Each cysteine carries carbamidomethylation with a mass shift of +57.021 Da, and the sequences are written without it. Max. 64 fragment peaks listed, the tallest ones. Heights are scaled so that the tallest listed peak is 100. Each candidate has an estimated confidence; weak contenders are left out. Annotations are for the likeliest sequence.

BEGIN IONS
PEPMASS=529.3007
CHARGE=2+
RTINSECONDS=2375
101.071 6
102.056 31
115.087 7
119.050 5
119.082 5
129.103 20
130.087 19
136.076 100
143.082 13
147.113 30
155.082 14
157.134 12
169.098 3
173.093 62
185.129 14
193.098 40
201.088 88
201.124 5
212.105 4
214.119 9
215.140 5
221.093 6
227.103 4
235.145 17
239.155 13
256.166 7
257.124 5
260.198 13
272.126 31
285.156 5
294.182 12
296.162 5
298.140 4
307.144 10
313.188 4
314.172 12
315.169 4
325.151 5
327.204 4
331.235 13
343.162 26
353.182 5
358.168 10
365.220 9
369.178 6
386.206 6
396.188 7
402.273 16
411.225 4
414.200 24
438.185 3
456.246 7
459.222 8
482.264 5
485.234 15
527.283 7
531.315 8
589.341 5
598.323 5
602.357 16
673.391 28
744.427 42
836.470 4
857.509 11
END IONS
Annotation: y1 +K (147.113), y2 +L (260.198), y3 +A (331.235), y4 +A (402.273), y5 +E (531.315), y6 +A (602.357), y7 +A (673.391), y8 +A (744.427), y9 +I (857.509), b2 +AE (201.088), b3 +I (314.172), b5 +AA (456.246), b6 +A (527.283), y1-H2O (129.103), y1-NH3 (130.087), b3-H2O (296.162), a2 (173.093), internal AA-CO (115.087), internal AA (143.082), internal IA-CO (157.134), internal IA (185.129), internal AAA (214.119), internal IAA (256.166), internal AAE (272.126), internal IAAA (327.204), internal AAAE (343.162), E immonium (102.056)
Sequences that fit:
1. AEIAAAEAALK (high, 99%)
Mods: none
Formula: C46H80N12O16
Calculated mass: 1056.5815 Da
Precursor error: +5.0 ppm
Bonds covered: 9 of 10
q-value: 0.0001
Protein: Serine--tRNA ligase (serS, A0AA87TG11)

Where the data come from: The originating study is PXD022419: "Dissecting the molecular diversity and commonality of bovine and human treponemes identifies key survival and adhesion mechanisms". Experimental condition: organism: Treponema sp. T19; material: cell pellet. The proteins underwent trypsin digestion. Acquisition instrument: Q Exactive.